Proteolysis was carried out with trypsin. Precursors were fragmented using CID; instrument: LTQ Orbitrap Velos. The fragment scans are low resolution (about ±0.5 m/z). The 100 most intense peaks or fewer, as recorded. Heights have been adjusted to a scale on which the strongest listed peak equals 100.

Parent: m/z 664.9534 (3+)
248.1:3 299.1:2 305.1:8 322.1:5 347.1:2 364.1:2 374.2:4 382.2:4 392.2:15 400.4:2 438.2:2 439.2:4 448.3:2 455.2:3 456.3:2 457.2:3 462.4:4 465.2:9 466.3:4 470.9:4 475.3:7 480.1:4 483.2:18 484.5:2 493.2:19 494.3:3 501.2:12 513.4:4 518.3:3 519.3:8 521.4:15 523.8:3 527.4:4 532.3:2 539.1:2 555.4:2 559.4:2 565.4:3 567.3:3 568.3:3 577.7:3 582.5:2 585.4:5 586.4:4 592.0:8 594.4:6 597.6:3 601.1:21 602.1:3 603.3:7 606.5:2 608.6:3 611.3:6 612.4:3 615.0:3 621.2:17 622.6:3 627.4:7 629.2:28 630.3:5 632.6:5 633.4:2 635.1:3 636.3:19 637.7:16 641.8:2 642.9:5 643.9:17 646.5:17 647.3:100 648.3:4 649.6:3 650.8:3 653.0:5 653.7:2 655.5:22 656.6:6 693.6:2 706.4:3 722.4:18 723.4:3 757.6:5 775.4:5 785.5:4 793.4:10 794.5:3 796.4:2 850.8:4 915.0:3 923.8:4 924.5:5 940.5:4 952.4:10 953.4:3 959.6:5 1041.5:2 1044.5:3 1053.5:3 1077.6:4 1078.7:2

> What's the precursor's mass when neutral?
1991.838 Da, obtained as 3 × (m/z − 1.00728).

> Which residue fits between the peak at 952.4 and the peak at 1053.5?
The gap is 101.1, which matches threonine (T), residue mass 101.0.

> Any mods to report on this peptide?
Yes. Modification(s): oxidation on M10 and oxidation on M17.

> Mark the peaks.
m/z 521.4: y10 2+
m/z 592.0: b10-H2O 2+
m/z 601.1: b10 2+
m/z 636.3: b11 2+
m/z 647.3: y6-H2O
m/z 722.4: y7
m/z 723.4: y7 isotope
m/z 793.4: y8
m/z 794.5: y8 isotope
m/z 796.4: b6
m/z 940.5: y9
m/z 952.4: b8
m/z 953.4: b8 isotope
m/z 1041.5: y10
m/z 1053.5: b9

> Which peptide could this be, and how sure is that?
TMRDEYGVTM(ox)AGGQGEM(ox)K - 99%

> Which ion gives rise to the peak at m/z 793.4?
The ion y8 accounts for m/z 793.4: the last 8 residues (AGGQGEMK), charge 1+.

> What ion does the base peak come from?
m/z 647.3 is assigned as y6-H2O, that is, the last 6 residues (GQGEMK), charge 1+ after loss of water.

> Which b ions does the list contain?
b6, b8, b9, b10 and b11.